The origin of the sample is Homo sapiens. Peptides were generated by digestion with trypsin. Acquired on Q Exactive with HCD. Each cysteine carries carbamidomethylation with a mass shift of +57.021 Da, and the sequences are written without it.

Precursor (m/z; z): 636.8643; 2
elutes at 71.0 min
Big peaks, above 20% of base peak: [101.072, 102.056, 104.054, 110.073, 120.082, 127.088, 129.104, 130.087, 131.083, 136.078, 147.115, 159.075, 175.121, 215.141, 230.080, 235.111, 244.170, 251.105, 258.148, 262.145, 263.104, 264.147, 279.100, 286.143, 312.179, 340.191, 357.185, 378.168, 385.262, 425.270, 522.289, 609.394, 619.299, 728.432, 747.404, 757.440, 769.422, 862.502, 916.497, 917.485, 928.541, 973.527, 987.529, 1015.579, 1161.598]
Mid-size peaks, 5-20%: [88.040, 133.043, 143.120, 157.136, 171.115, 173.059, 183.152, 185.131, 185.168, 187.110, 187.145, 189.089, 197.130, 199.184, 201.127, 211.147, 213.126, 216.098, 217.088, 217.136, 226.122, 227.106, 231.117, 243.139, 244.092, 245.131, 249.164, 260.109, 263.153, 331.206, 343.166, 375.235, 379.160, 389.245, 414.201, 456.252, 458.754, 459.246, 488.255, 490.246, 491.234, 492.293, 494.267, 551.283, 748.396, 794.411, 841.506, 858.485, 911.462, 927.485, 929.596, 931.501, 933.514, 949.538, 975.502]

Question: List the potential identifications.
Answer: SAVSSLPELLEK (confidence 0.99)

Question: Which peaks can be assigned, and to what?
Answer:
102.056,E immonium
129.104,y1-H2O
130.087,y1-NH3
131.083,a2
147.115,y1
159.075,b2
258.148,b3
389.245,y3
414.201,b5-H2O
728.432,y6
841.506,y7
928.541,y8
1015.579,y9

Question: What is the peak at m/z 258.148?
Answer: That peak, m/z 258.148, is b3: the first 3 residues (SAV), charge 1+.

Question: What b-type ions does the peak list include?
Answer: b2 and b3.